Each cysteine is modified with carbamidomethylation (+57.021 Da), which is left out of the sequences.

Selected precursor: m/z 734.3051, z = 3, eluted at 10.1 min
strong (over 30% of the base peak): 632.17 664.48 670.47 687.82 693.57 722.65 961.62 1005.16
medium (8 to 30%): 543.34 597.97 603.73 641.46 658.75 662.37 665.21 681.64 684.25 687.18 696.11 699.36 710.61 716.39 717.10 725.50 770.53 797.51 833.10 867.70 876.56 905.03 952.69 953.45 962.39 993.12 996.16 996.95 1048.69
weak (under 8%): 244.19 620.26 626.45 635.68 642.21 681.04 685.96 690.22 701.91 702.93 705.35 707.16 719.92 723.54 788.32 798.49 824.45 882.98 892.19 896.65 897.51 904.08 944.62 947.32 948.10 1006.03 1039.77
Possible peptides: {"DTSDKDGNHDNQEHASGISSS": "secure"}
Elemental formula: C84H129N29O41; Precursor error: +1.5 ppm; Explained intensity: 44%; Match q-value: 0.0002; Observed mass: 2199.893 Da; Residues whose order the peaks leave open: S3-D4, K5-D6, G7-D10, N11-Q12, E13-H14, A15-S16
Marked peaks:
- b10++, 543.34
- b17+++, 603.73
- b18+++, 641.46
- b6 or y19+++, 662.37
- b12++, 664.48
- b19+++, 670.47
- y20+++, 696.11
- y15++, 770.53
- b14-H2O++, 788.32
- b14++, 797.51
- b15++ or b8, 833.10
- b16++, 876.56
- y17++, 892.19
- b17++, 905.03
- b18++, 961.62
- y19++, 993.12
- b19-H2O++, 996.16
- b19++, 1005.16
- b20++, 1048.69

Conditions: MS/MS on Orbitrap Fusion ETD, fragmentation by CID. Expect fragment mass errors of up to 0.5 m/z. The peptides are synthetic standards.